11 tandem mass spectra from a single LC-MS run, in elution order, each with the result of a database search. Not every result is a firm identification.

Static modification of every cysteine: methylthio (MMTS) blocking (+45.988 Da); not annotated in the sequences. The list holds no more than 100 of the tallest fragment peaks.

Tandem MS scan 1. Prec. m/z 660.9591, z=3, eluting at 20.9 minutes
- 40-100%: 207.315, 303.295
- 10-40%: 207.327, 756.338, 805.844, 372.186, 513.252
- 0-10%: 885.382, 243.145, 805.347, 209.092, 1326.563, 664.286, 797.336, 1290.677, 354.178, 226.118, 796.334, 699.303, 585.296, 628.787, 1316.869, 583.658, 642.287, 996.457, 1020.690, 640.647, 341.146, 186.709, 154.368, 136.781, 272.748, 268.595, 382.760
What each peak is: 513.252: y5, 756.338: y7, 885.382: y8, 1326.563: y12, 699.303: y13(2+), 805.347: y15(2+), 243.145: b2, 372.186: b3, 796.334: y15-H2O(2+), 226.118: b2-NH3, 354.178: b3-H2O, 341.146: PEN internal
Candidate: NKEPDAPENTENEGSGHR 90%
Calculated monoisotopic mass: 1979.8569 Da; Matched intensity: 29%; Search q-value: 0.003; Measured neutral mass: 1979.855 Da

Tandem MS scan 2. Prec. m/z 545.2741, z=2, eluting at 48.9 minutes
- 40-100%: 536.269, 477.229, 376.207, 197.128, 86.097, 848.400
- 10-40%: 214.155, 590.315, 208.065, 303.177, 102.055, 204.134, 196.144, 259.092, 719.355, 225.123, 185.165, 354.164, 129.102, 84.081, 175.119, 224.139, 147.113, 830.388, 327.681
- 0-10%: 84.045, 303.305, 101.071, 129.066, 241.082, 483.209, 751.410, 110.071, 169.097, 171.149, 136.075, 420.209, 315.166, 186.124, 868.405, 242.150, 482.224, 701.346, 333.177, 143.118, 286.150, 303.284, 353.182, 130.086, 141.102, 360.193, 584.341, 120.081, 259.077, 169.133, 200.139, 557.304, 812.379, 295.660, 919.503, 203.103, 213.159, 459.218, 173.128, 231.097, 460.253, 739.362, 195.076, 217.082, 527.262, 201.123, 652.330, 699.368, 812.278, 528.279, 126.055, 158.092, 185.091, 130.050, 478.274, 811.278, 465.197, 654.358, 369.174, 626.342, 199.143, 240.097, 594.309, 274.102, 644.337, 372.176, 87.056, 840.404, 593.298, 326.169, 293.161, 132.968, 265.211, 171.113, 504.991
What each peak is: 147.113: y1, 204.134: y2, 333.177: y3, 420.209: y4, 477.229: y5, 590.315: y6, 295.660: y6(2+), 719.355: y7, 848.400: y8, 242.150: b2, 129.102: y1-H2O, 130.086: y1-NH3, 186.124: y2-H2O, 315.166: y3-H2O, 459.218: y5-H2O, 701.346: y7-H2O, 830.388: y8-H2O, 224.139: b2-H2O, 225.123: b2-NH3, 353.182: b3-H2O, 354.164: b3-NH3, 482.224: b4-H2O, 483.209: b4-NH3, 652.330: b6-H2O, 739.362: b7-H2O, 868.405: b8-H2O, 101.071: a1, 214.155: a2, 536.269: precursor-H2O(2+), 143.118: LG-CO internal, 171.113: LG internal, 217.082: SE internal, 231.097: EE-CO internal, 241.082: EE-H2O internal, 259.092: EE internal, 274.102: GSE internal, 372.176: IEE internal, 84.045: immonium E-H2O, 84.081: immonium K-NH3, 86.097: immonium L/I, 102.055: immonium E
Candidate: QIEELGSEGK 99%
Calculated monoisotopic mass: 1088.5350 Da; Matched intensity: 63%; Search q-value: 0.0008; Measured neutral mass: 1088.534 Da

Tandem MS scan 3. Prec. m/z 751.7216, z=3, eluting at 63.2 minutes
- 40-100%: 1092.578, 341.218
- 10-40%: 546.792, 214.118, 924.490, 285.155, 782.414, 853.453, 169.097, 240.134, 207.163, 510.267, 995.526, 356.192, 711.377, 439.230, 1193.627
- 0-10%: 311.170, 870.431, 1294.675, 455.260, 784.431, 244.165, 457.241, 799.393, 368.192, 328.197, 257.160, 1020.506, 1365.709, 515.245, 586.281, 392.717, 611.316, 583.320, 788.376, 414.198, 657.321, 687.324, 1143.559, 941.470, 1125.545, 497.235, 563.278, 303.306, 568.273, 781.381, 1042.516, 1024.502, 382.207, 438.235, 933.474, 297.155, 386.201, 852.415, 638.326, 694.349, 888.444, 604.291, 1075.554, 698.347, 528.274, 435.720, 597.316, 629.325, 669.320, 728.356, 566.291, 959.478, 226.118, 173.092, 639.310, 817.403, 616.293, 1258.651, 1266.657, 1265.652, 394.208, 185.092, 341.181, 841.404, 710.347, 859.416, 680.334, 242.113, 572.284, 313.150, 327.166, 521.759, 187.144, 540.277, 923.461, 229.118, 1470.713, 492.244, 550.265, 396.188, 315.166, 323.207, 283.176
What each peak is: 244.165: y2, 341.218: y3, 455.260: y4, 583.320: y5, 711.377: y6, 782.414: y7, 853.453: y8, 924.490: y9, 995.526: y10, 1092.578: y11, 546.792: y11(2+), 1193.627: y12, 597.316: y12(2+), 1294.675: y13, 1365.709: y14, 214.118: b3, 285.155: b4, 356.192: b5, 457.241: b6, 528.274: b7, 629.325: b8, 817.403: b10, 888.444: b11, 959.478: b12, 323.207: y3-H2O, 438.235: y4-NH3, 566.291: y5-NH3, 694.349: y6-NH3, 1075.554: y11-NH3, 439.230: b6-H2O, 510.267: b7-H2O, 611.316: b8-H2O, 698.347: b9-H2O, 799.393: b10-H2O, 870.431: b11-H2O, 941.470: b12-H2O, 1042.516: b13-H2O, 1143.559: b14-H2O, 257.160: a4, 328.197: a5, 169.097: PA internal, 173.092: AT internal, 240.134: PAA internal, 311.170: PAAA internal, 315.166: AAAT internal, 341.181: TPAA internal, 382.207: PAAAA internal
Candidate: AAAAATATSTAATTPAAAAQQNPPK 99%
Calculated monoisotopic mass: 2252.1397 Da; Matched intensity: 73%; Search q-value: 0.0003; Measured neutral mass: 2252.143 Da

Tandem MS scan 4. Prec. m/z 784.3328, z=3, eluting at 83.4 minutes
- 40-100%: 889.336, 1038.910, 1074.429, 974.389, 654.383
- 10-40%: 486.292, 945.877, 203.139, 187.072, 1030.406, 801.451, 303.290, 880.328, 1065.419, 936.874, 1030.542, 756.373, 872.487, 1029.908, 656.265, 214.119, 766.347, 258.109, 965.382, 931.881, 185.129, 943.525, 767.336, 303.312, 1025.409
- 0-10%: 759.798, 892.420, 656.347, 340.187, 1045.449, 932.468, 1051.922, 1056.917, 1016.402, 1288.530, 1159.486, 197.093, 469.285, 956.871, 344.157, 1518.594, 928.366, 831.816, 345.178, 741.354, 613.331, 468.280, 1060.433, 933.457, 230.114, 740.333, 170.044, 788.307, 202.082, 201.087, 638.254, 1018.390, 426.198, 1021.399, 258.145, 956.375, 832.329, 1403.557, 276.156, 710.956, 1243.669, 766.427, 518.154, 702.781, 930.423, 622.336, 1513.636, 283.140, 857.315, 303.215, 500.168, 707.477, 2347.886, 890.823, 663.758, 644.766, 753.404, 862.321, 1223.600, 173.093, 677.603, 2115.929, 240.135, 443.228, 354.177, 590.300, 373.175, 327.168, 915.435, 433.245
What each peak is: 203.139: y2, 258.145: b2, 930.423: b7, 1045.449: b8, 1159.486: b9, 1288.530: b10, 644.766: b10(2+), 1403.557: b11, 1518.594: b12, 759.798: b12(2+), 788.307: b13(2+), 831.816: b14(2+), 889.336: b15(2+), 945.877: b16(2+), 974.389: b17(2+), 1038.910: b18(2+), 1074.429: b19(2+), 185.129: y2-H2O, 240.135: b2-H2O, 880.328: b15-H2O(2+), 936.874: b16-H2O(2+), 965.382: b17-H2O(2+), 1029.908: b18-H2O(2+), 1030.406: b18-NH3(2+), 1065.419: b19-H2O(2+), 173.093: EA-CO internal, 187.072: GE internal, 201.087: EA internal, 258.109: GEA internal, 373.175: GSDL internal
Candidate: EKREEEEDNEDDGSDLGEALA at M+1 99%
Calculated monoisotopic mass: 2348.9728 Da; Matched intensity: 55%; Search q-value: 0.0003; Measured neutral mass: 2349.977 Da (M+1 peak)

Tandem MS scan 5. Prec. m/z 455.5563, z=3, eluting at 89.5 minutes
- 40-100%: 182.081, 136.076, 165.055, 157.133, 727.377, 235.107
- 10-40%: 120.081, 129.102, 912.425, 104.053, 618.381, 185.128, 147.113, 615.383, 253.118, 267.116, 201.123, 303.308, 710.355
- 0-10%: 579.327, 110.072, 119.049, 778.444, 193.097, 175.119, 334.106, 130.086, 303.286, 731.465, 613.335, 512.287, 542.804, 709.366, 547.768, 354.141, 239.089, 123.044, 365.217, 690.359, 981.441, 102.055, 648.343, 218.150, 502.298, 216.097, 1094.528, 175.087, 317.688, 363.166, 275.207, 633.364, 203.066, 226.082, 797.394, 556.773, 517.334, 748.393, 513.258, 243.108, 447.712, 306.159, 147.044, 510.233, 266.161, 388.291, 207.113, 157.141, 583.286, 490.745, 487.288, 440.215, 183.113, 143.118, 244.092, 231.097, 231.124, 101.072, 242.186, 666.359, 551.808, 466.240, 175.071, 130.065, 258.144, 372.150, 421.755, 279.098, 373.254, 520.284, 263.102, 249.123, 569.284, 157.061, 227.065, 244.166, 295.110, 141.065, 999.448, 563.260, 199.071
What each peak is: 182.081: y1, 253.118: y2, 266.161: b2, 466.240: b4, 579.327: b5, 797.394: b7, 912.425: b8, 513.258: b9(2+), 556.773: b10(2+), 235.107: y2-H2O, 447.712: b8-H2O(2+), 1094.528: b10-H2O, 547.768: b10-H2O(2+), 583.286: b11-H2O(2+), 334.106: MSD internal, 102.055: immonium E, 104.053: immonium M, 110.072: immonium H, 136.076: immonium Y
Candidate: KHEALMSDLSAY 99%
Calculated monoisotopic mass: 1363.6442 Da; Matched intensity: 38%; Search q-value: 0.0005; Measured neutral mass: 1363.647 Da

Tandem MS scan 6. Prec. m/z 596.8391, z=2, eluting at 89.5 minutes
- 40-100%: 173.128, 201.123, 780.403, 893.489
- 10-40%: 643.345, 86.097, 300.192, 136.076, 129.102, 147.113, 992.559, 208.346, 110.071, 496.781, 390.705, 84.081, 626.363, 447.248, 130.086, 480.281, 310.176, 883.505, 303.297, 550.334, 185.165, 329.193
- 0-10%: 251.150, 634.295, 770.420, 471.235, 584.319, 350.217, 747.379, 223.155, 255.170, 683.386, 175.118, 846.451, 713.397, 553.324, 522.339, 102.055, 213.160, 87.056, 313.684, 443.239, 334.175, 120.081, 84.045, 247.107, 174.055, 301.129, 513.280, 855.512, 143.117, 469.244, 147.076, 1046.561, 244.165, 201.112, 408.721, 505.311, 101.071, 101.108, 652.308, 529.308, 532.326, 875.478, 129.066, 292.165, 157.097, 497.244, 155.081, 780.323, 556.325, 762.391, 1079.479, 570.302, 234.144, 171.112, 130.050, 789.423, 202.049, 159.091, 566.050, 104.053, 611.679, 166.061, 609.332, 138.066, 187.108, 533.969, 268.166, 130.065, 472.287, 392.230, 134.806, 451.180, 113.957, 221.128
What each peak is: 147.113: y1, 310.176: y2, 480.281: y4, 643.345: y5, 780.403: y6, 390.705: y6(2+), 893.489: y7, 447.248: y7(2+), 992.559: y8, 496.781: y8(2+), 553.324: y9(2+), 201.123: b2, 300.192: b3, 550.334: b5, 713.397: b6, 770.420: b7, 883.505: b8, 1046.561: b9, 129.102: y1-H2O, 130.086: y1-NH3, 292.165: y2-H2O, 532.326: b5-H2O, 173.128: a2, 522.339: a5, 855.512: a8, 143.117: GL-CO internal, 171.112: GL internal, 185.165: LV-CO internal, 213.160: LV internal, 223.155: LH-CO internal, 251.150: LH internal, 301.129: HY internal, 334.175: YGL internal, 350.217: VLH internal, 471.235: LHYG internal, 513.280: VLHY internal, 84.081: immonium K-NH3, 86.097: immonium L/I, 101.108: immonium K, 110.071: immonium H, 136.076: immonium Y
Candidate: SLVLHYGLYK 99%
Calculated monoisotopic mass: 1191.6652 Da; Matched intensity: 79%; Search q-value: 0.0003; Measured neutral mass: 1191.664 Da

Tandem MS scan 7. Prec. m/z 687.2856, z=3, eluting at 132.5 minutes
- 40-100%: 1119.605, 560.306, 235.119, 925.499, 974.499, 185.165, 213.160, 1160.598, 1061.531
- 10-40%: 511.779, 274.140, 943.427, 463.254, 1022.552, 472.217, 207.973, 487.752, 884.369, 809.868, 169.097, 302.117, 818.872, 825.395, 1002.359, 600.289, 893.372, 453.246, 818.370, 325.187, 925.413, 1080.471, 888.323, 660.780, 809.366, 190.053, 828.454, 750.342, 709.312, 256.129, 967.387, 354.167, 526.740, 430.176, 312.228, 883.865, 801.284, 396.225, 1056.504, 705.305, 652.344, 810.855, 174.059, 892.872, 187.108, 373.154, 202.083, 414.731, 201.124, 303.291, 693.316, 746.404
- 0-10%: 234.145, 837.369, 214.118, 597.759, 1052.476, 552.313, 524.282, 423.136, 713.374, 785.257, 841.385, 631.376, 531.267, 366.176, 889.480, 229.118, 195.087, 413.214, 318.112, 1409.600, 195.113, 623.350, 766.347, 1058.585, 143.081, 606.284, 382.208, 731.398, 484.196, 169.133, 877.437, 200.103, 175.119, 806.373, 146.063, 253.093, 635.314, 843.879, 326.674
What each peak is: 274.140: y3, 423.136: y4, 235.119: b2, 600.289: b5, 713.374: b6, 967.387: b8, 484.196: b8(2+), 1080.471: b9, 597.759: b10(2+), 1409.600: b13, 705.305: b13(2+), 256.129: y3-H2O, 354.167: b3-H2O, 660.780: b12-H2O(2+), 810.855: b15-NH3(2+), 1052.476: a9
Candidate: HPHDIIDDINSGAVECPAS plus an aluminium ion in place of three protons (+23.958 Da), site not determined 40%; else other 60%
Measured neutral mass: 2058.835 Da

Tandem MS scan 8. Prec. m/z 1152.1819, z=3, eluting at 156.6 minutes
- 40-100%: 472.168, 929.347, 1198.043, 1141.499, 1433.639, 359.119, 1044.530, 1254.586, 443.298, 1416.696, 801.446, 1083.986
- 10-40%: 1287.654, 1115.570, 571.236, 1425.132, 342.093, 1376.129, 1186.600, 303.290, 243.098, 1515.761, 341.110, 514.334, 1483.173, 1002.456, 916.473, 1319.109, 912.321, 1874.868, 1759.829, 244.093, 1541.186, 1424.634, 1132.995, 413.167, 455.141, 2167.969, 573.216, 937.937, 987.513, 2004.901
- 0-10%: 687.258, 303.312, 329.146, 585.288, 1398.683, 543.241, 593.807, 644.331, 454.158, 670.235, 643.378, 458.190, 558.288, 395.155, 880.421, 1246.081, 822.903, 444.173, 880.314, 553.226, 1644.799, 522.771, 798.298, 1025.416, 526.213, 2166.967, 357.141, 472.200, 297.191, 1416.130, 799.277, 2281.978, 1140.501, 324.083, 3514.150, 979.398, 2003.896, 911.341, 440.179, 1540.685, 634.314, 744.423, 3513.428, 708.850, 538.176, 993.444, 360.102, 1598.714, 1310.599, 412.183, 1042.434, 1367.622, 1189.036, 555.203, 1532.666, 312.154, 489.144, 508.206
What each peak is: 1644.799: y13, 822.903: y13(2+), 1759.829: y14, 880.421: y14(2+), 1189.036: b21(2+), 1287.654: y10-CH4SO, 412.183: b4-H2O, 413.167: b4-NH3, 1042.434: b19-H2O(2+)
Candidate: ESNVQEVRCPVTVCGDVHGQFHDLM(+15.99)ELFR at M+2 25%; else other 75%
Measured neutral mass: 3453.524 Da (M+2 peak)

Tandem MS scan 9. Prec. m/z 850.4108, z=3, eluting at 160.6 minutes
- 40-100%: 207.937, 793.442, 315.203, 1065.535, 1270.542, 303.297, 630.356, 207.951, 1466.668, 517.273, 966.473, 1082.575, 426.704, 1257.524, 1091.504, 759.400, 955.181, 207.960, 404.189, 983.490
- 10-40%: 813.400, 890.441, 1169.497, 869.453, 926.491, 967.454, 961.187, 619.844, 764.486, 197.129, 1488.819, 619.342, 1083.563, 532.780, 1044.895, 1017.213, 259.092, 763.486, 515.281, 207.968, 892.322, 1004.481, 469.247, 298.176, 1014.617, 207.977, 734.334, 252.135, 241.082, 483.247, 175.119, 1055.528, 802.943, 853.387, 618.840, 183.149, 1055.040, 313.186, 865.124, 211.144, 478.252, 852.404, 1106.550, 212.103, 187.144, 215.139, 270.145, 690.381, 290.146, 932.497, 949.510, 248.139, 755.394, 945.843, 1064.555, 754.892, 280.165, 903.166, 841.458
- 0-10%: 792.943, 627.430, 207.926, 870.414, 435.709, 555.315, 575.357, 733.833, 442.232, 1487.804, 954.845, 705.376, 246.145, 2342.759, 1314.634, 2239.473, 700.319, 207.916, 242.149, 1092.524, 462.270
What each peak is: 315.203: y3, 462.270: y4, 575.357: y5, 690.381: y6, 967.454: y8, 1169.497: y10, 1270.542: y11, 1466.668: y13, 733.833: y13(2+), 813.400: b7, 870.414: b8, 435.709: b8(2+), 983.490: b9, 1082.575: b10, 298.176: y3-NH3, 1092.524: y20-H2O(2+), 852.404: b8-H2O, 853.387: b8-NH3, 426.704: b8-H2O(2+), 966.473: b9-NH3, 483.247: b9-H2O(2+), 1064.555: b10-H2O, 1065.535: b10-NH3, 532.780: b10-H2O(2+), 248.139: a2, 734.334: y13(2+) iso1
Candidate: QFASLEHGIVPVTSDCQDLFPAK at M+1 99%
Calculated monoisotopic mass: 2547.2138 Da; Matched intensity: 31%; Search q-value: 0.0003; Measured neutral mass: 2548.211 Da (M+1 peak)

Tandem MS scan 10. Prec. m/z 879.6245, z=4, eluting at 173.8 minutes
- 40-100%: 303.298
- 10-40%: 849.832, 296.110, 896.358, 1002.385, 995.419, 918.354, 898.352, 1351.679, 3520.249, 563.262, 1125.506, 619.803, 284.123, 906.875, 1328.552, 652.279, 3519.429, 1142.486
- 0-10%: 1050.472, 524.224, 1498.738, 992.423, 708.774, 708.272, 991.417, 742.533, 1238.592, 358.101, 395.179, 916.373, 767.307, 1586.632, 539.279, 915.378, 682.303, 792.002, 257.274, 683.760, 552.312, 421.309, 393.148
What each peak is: 296.110: y2, 395.179: y3, 524.224: y4, 652.279: y5, 767.307: y6, 896.358: y7, 995.419: y8, 1142.486: y9, 1328.552: y11, 358.101: b3, 915.378: b8, 708.272: b12(2+), 918.354: b16(2+), 792.002: b22(3+), 708.774: b12(2+) iso1
Candidate: AHCLSEVEHDTM(+15.99)PADLPAIAADFVEDQEVCK + an aluminium ion in place of three protons (+23.958 Da) (site open) 40%; else other 60%
Measured neutral mass: 3514.469 Da

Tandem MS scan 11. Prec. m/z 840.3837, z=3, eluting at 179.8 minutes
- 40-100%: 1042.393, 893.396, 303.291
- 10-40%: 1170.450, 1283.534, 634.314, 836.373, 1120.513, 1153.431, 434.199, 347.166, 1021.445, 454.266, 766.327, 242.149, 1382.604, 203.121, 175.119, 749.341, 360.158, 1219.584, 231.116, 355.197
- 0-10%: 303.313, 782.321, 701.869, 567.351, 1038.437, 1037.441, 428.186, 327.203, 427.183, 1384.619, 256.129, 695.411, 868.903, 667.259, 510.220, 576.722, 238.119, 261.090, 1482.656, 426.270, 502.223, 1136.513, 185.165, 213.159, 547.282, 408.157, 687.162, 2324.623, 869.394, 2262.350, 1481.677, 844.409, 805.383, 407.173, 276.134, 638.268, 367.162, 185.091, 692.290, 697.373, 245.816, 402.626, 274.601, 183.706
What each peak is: 175.119: y1, 347.166: y3, 434.199: y4, 547.282: y5, 634.314: y6, 749.341: y7, 836.373: y8, 893.396: y9, 1042.393: y10, 1170.450: y11, 1283.534: y12, 1382.604: y13, 1481.677: y14, 868.903: y17(2+), 231.116: b2, 360.158: b3, 782.321: b6, 1037.441: b9, 1136.513: b10, 1153.431: y11-NH3, 576.722: y11-H2O(2+), 203.121: a2, 185.091: PS internal, 185.165: VL-CO internal, 213.159: VL internal, 238.119: PSA-H2O internal, 242.149: LQ internal, 256.129: PSA internal, 261.090: ME internal, 276.134: FQ internal, 355.197: PSAV internal, 454.266: PSAVV internal, 567.351: PSAVVL internal, 1038.437: b9 iso1
Candidate: VMEM(+15.99)FQPSAVVLQCGSDSLSGDR at M+1 80%; else VMEMFQP(+15.99)SAVVLQCGSDSLSGDR at M+1 10%
The site of the modification is ambiguous.
Measured neutral mass: 2518.129 Da (M+1 peak)

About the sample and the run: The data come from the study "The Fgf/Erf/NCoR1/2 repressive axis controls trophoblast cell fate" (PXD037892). The biological source of the sample is Mus musculus. The protein sample was treated with trypsin for digestion. Ions fragmented via HCD.